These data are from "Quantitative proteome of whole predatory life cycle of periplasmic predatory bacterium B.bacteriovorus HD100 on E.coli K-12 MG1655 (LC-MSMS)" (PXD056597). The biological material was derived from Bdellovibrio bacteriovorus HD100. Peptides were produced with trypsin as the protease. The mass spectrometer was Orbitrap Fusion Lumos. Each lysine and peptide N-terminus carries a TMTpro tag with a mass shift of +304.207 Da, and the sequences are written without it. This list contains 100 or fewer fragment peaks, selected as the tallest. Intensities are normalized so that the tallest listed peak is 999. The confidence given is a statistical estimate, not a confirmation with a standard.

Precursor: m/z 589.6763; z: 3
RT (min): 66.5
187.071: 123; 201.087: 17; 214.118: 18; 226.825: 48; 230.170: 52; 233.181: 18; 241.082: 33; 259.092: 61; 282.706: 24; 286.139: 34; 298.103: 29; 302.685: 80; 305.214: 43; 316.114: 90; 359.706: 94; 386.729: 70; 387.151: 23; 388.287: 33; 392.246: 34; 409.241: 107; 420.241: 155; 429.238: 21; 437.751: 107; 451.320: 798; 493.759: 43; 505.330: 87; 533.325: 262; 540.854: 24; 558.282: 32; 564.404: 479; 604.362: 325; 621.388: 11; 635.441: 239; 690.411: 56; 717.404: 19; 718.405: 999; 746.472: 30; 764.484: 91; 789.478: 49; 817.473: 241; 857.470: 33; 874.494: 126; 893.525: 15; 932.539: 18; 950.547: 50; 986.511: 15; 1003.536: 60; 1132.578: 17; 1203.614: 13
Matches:
1. DIANVGEEALK (99%)
Elemental formula: C65[13C]14H133N15[15N]4O25; Monoisotopic mass: 1766.0071 Da; Error: -0.0 ppm; Bond coverage: 10 of 10; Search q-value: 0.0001; Protein match: DNA-directed RNA polymerase subunit beta (rpoB, Q6MJ09); Protein's organism: Bdellovibrio bacteriovorus
Identified fragments: 187.071 is internal GE | 201.087 is internal EA | 214.118 is internal NV | 241.082 is internal EE-H2O | 259.092 is internal EE | 282.706 is y2++ | 286.139 is internal VGE | 298.103 is internal GEE-H2O | 305.214 is intact tag | 316.114 is internal GEE | 387.151 is internal GEEA | 392.246 is a1+ | 420.241 is b1+ | 451.320 is y1+ | 505.330 is a2+ | 533.325 is b2+ | 564.404 is y2+ | 604.362 is b3+ | 635.441 is y3+ | 690.411 is a4+ | 718.405 is b4+ | 746.472 is y4-H2O+ | 764.484 is y4+ | 789.478 is a5+ | 817.473 is b5+ | 857.470 is b6-NH3+ | 874.494 is b6+ | 893.525 is y5+ | 932.539 is y6-H2O+ | 950.547 is y6+ | 986.511 is b7-NH3+ | 1003.536 is b7+ | 1132.578 is b8+ | 1203.614 is b9+